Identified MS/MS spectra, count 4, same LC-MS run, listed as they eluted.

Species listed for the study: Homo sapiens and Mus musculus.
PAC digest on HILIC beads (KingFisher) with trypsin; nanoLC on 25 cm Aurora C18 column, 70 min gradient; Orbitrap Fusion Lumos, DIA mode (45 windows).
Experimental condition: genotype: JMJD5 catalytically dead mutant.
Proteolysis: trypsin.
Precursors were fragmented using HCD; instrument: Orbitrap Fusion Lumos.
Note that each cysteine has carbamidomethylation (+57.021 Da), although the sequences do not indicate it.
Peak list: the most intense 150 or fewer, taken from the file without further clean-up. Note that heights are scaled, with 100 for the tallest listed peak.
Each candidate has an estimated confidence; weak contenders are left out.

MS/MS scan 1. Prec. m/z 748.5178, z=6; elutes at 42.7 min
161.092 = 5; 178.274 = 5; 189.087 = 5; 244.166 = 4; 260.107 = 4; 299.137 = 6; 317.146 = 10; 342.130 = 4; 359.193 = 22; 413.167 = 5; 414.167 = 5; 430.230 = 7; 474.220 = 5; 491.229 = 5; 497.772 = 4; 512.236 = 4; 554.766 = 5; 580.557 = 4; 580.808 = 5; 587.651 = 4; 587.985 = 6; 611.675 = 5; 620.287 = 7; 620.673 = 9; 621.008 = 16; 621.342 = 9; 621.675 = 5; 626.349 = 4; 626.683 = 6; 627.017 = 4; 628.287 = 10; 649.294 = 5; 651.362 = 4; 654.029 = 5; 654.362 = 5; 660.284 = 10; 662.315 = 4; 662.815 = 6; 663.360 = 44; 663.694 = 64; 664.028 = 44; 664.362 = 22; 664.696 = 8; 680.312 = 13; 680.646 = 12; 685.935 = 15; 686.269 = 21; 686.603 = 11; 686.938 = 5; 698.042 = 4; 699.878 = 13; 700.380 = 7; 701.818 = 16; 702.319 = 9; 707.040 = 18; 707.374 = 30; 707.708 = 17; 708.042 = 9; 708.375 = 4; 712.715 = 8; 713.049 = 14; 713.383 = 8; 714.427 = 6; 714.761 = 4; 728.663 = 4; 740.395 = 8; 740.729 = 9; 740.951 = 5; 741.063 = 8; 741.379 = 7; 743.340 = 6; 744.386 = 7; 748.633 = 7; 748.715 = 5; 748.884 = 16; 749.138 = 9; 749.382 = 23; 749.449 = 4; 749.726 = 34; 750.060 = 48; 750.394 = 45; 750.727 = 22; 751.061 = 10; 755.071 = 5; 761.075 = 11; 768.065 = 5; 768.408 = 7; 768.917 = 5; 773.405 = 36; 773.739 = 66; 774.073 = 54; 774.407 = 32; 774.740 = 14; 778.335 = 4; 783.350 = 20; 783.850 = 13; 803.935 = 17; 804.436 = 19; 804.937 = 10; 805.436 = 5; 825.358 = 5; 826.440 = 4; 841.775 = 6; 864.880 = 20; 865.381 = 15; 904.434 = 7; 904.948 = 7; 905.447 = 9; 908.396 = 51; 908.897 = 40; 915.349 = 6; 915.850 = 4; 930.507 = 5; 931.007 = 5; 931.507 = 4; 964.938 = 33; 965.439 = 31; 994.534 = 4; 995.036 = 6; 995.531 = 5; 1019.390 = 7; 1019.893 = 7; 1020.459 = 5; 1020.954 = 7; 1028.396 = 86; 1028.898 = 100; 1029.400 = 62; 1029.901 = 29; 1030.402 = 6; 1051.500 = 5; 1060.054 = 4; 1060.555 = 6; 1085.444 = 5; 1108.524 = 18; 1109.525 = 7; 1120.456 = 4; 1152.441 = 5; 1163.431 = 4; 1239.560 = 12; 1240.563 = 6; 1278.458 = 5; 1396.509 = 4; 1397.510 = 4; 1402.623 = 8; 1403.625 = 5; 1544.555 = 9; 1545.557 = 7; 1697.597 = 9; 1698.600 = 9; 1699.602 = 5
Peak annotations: internal PED 342.130; y3+ 359.193; internal PEDA 413.167; y4+ 474.220; internal PEDAV 512.236; b15+++ 587.651; b15+++ iso1 587.985; b16+++ 620.673; b16+++ iso1 621.008; b16+++ iso2 621.342; b16+++ iso3 621.675; internal PEDAVH 649.294; b10++ 651.362; y6+ 660.284; b17+++ 663.360; b17+++ iso1 663.694; b17+++ iso2 664.028; b17+++ iso3 664.362; y19+++ 685.935; y19+++ iso1 686.269; y19+++ iso2 686.603; y19+++ iso3 686.938; b18+++ 707.040; b18+++ iso1 707.374; b18+++ iso2 707.708; b18+++ iso3 708.042; b20+++ 773.405; b20+++ iso1 773.739; b20+++ iso2 774.073; b20+++ iso3 774.407; b13++ 803.935; b13++ iso1 804.436; b13++ iso2 804.937; b13++ iso3 805.436; y17++ 915.349; y17++ iso1 915.850; b16++ 930.507; b16++ iso1 931.007; b16++ iso2 931.507; b17++ 994.534; b17++ iso1 995.036; b17++ iso2 995.531; y19++ 1028.396; y19++ iso1 1028.898; y19++ iso2 1029.400; y19++ iso3 1029.901; b18++ 1060.054; b18++ iso1 1060.555; y21++ 1120.456; y11+ 1163.431; y12+ 1278.458; y14+ 1544.555; y14+ iso1 1545.557
Suggested sequence: QRLFENLRMLPHAPGVQMQAIPEDAVHEDSGDEDGEDPDK
How sure: near certain
Mods: none | Precursor mass error: +0.7 ppm | Measured neutral mass: 4485.063 Da | Order not shown by the fragments: Q1-L10, P11-A13, P14-G15, P22-E23, D24-V26, H27-E28, S30-D34, G35-E36, P38-K40
Looks chimeric with: TSQLSYYYMGFYIHSCPK, charge 3, m/z 749.01; its peaks: b2+ 189.087; y2+ 244.166; b3+ 317.146; b4+ 430.230; y4+ 491.229; y5+ 628.287; y7+ 904.434; y8+ 1051.500; y9+ 1108.524; y10+ 1239.560; y11+ 1402.623

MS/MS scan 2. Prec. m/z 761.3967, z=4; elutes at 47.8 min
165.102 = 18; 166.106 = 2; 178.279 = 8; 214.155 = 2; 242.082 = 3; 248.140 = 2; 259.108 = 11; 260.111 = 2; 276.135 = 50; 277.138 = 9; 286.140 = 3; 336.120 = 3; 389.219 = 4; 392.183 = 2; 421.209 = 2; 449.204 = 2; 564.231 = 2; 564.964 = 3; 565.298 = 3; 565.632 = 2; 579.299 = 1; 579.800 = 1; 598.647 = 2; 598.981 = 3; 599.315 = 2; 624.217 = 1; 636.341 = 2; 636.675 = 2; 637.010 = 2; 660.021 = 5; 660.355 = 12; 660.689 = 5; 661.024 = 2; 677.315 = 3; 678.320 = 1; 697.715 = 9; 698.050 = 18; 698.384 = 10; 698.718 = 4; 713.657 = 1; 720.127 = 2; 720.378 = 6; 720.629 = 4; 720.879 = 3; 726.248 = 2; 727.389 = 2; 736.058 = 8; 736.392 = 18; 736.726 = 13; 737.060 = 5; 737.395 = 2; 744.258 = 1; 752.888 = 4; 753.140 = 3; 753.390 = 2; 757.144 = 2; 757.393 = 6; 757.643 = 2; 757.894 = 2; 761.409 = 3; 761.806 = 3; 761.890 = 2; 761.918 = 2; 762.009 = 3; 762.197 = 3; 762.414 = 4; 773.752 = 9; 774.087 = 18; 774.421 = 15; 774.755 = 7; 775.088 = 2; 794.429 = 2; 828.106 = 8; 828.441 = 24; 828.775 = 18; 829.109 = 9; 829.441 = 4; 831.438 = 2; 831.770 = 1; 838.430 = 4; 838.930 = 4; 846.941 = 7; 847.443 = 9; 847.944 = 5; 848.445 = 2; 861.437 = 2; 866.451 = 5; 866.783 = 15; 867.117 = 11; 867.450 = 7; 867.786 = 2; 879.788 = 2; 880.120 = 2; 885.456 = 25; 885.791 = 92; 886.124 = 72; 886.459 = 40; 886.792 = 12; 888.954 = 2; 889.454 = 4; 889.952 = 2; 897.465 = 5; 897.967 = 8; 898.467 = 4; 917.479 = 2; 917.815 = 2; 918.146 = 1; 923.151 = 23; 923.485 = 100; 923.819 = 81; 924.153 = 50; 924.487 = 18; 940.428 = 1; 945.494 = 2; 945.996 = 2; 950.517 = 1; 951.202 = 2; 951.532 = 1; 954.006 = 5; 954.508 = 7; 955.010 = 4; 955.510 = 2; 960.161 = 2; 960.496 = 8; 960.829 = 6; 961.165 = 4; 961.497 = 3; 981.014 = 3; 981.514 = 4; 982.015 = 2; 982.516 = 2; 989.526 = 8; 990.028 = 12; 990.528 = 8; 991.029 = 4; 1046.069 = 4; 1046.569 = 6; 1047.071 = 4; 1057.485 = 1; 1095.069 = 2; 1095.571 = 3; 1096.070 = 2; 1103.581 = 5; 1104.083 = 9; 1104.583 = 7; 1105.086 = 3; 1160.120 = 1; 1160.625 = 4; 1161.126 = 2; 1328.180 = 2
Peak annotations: a2+ 248.140; b2-NH3+ 259.108; b2-NH3+ iso1 260.111; b2+ 276.135; b2+ iso1 277.138; internal IGD 286.140; internal GDY 336.120; b3+ 389.219; internal DYL 392.183; internal IGDY 449.204; y15+++ 564.964; y15+++ iso1 565.298; y15+++ iso2 565.632; y10++ 579.299; y10++ iso1 579.800; y16+++ 598.647; y16+++ iso1 598.981; y16+++ iso2 599.315; y17+++ 636.341; y17+++ iso1 636.675; y17+++ iso2 637.010; y18+++ 660.021; y18+++ iso1 660.355; y18+++ iso2 660.689; y18+++ iso3 661.024; y19+++ 697.715; y19+++ iso1 698.050; y19+++ iso2 698.384; y19+++ iso3 698.718; y20+++ 736.058; y20+++ iso1 736.392; y20+++ iso2 736.726; y20+++ iso3 737.060; parent-NH3++++ 757.144; parent-NH3++++ iso1 757.393; parent-NH3++++ iso2 757.643; parent-NH3++++ iso3 757.894; y21+++ 773.752; y21+++ iso1 774.087; y21+++ iso2 774.421; y21+++ iso3 774.755; y22+++ 828.106; y15-NH3++ 838.430; y15-NH3++ iso1 838.930; y15++ 846.941; y15++ iso1 847.443; y15++ iso2 847.944; y15++ iso3 848.445; y23+++ 866.451; y23+++ iso1 866.783; y23+++ iso2 867.117; y23+++ iso3 867.450; y24+++ 885.456; y16-NH3++ 888.954; y16-NH3++ iso1 889.454; y16-NH3++ iso2 889.952; y16++ 897.465; y16++ iso1 897.967; y16++ iso2 898.467; y25+++ 923.151; y17-NH3++ 945.494; y17-NH3++ iso1 945.996; y17++ 954.006; b26+++ 954.508; y18-NH3++ 981.014; y18-NH3++ iso1 981.514; y18-NH3++ iso2 982.015; y18-NH3++ iso3 982.516; y18++ 989.526; y18++ iso1 990.028; y18++ iso2 990.528; y18++ iso3 991.029; y19++ 1046.069; y19++ iso1 1046.569; y19++ iso2 1047.071; y20-NH3++ 1095.069; y20-NH3++ iso1 1095.571; y20-NH3++ iso2 1096.070; y20++ 1103.581; y20++ iso1 1104.083; y20++ iso2 1104.583; y20++ iso3 1105.086; y21++ 1160.120; y21++ iso1 1160.625; y21++ iso2 1161.126
Suggested sequence: FQIGDYLDIAITPPNRAPPPSGRMRPY
How sure: near certain
Mods: none | Precursor mass error: +1.0 ppm | Measured neutral mass: 3041.558 Da | Order not shown by the fragments: F1-Q2, P13-A17, P18-P26

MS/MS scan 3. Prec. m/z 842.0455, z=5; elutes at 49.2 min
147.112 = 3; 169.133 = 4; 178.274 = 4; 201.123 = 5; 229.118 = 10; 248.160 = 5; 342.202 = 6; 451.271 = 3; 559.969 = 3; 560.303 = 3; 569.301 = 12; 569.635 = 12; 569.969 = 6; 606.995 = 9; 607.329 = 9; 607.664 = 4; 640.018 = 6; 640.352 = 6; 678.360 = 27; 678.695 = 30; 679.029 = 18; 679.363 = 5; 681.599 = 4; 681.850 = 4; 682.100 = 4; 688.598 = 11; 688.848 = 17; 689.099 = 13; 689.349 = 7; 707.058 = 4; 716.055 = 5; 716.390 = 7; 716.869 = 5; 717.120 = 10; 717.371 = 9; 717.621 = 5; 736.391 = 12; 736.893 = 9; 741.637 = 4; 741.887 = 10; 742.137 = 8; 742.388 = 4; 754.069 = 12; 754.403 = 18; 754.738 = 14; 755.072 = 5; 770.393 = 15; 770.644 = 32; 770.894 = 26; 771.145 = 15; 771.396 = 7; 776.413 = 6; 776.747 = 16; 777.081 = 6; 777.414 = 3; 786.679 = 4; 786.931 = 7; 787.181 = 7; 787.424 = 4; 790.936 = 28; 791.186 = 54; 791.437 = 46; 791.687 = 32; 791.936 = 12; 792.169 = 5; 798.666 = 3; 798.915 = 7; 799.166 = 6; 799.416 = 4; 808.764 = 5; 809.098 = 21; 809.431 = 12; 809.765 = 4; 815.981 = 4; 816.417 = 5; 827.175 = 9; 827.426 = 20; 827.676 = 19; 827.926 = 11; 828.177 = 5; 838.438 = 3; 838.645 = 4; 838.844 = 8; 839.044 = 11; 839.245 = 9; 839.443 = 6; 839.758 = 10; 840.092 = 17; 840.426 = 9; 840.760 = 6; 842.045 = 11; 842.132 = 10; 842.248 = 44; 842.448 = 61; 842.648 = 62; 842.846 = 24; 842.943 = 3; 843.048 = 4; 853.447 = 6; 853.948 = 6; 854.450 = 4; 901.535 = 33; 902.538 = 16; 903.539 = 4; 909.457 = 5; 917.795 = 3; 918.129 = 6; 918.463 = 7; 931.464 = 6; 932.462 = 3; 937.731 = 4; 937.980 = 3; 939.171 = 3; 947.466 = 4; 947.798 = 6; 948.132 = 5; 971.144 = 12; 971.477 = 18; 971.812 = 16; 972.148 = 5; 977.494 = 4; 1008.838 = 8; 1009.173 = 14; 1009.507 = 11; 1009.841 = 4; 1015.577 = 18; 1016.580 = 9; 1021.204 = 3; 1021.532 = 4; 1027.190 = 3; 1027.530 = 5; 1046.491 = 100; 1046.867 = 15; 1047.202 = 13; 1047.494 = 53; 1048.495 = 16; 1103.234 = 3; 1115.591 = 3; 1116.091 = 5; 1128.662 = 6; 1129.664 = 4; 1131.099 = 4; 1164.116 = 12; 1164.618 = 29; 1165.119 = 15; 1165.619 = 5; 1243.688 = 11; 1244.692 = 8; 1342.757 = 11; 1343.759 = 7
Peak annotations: y1+ 147.112; y2+ 248.160; y9++ 451.271; parent-H2O^5 838.438; parent-NH3^5 838.645; parent-NH3^5 iso1 838.844; parent-NH3^5 iso2 839.044; parent-NH3^5 iso3 839.245; b24+++ 839.758; b24+++ iso1 840.092; b24+++ iso2 840.426; b24+++ iso3 840.760; parent^5 842.045; parent^5 iso1 842.248; parent^5 iso2 842.448; parent^5 iso3 842.648; y9+ 901.535; y9+ iso1 902.538; y9+ iso2 903.539; b26+++ 917.795; b26+++ iso1 918.129; b26+++ iso2 918.463; b9+ 931.464; b9+ iso1 932.462; y10+ 1015.577; y10+ iso1 1016.580; b10+ 1046.491; b10+ iso1 1047.494; b10+ iso2 1048.495; y11+ 1128.662; y11+ iso1 1129.664; y12+ 1243.688; y12+ iso1 1244.692; y13+ 1342.757; y13+ iso1 1343.759
Suggested sequence: DAREAGFALDPRQASAFRVVSNSAPHLVDINPSSGLLVTK
How sure: very likely
Mods: none | Precursor mass error: -1.7 ppm | Measured neutral mass: 4205.191 Da | Order not shown by the fragments: D1-L9, P11-A24, P25-H26, P32-V38

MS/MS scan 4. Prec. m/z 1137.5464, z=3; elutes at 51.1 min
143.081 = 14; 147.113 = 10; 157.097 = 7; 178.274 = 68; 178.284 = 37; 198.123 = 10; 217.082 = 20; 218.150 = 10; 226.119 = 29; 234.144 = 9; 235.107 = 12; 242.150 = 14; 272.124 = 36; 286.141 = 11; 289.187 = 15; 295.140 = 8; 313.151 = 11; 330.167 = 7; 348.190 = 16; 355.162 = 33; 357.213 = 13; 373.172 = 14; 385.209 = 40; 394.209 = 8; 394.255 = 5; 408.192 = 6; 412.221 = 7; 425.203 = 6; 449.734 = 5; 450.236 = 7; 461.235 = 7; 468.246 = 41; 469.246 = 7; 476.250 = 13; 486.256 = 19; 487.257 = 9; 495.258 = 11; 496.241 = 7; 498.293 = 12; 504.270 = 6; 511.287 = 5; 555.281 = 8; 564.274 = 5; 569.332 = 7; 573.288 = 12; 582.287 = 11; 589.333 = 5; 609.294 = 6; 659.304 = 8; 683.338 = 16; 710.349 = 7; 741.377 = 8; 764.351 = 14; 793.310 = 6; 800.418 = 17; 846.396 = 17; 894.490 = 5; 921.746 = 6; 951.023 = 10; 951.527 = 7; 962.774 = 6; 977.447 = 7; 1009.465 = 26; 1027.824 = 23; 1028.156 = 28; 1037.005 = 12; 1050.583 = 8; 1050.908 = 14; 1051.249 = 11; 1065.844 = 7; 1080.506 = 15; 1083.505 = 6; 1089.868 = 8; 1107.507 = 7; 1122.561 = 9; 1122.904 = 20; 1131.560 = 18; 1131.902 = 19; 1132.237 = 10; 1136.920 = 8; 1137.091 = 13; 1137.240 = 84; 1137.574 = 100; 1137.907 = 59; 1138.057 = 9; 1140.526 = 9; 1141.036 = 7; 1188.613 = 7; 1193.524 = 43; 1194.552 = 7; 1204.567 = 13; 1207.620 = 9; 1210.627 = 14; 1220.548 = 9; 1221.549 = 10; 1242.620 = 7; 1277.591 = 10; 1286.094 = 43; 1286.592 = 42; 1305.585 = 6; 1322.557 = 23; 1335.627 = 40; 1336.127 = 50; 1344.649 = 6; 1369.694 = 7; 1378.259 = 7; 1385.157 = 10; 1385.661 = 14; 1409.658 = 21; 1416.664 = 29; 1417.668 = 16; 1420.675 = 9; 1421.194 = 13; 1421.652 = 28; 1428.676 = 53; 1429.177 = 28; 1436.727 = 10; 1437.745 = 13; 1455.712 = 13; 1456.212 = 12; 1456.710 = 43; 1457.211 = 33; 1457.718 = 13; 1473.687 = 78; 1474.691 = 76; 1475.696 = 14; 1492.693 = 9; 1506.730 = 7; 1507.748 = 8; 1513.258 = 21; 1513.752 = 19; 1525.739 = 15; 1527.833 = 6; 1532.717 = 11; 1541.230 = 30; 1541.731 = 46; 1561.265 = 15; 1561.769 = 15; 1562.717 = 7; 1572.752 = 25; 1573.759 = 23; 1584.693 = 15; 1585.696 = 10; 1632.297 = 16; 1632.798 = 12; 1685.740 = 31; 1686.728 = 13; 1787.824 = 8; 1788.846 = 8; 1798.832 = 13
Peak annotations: y1+ 147.113; b2+ 217.082; y2+ 234.144; internal PQS-H2O 295.140; internal PQS 313.151; b3+ 330.167; y3+ 348.190; internal PQSV 412.221; y4+ 495.258; internal PQSVV 511.287; b5+ 555.281; y5-H2O+ 564.274; y5+ 582.287; y6+ 683.338; b7+ 741.377; y7+ 846.396; y8+ 1009.465; y26+++ 1027.824; y26+++ iso1 1028.156; y9+ 1080.506; y18++ 1083.505; b10+ 1131.560; y19++ 1140.526; y19++ iso1 1141.036; y20++ 1204.567; y21-NH3++ 1277.591; y21++ 1286.094; y21++ iso1 1286.592; y22++ 1335.627; y22++ iso1 1336.127; y23++ 1385.157; y23++ iso1 1385.661; y12+ 1409.658; y24++ 1428.676; y24++ iso1 1429.177; y25++ 1492.693; y26-NH3++ 1532.717; y26++ 1541.230; y26++ iso1 1541.731
Suggested sequence: TDLPQSVVYQNEEGRWVTDLAYYTSFNSK
How sure: near certain
Mods: none | Precursor mass error: +2.1 ppm | Measured neutral mass: 3409.617 Da | Order not shown by the fragments: T1-D2, E12-V17, T18-L20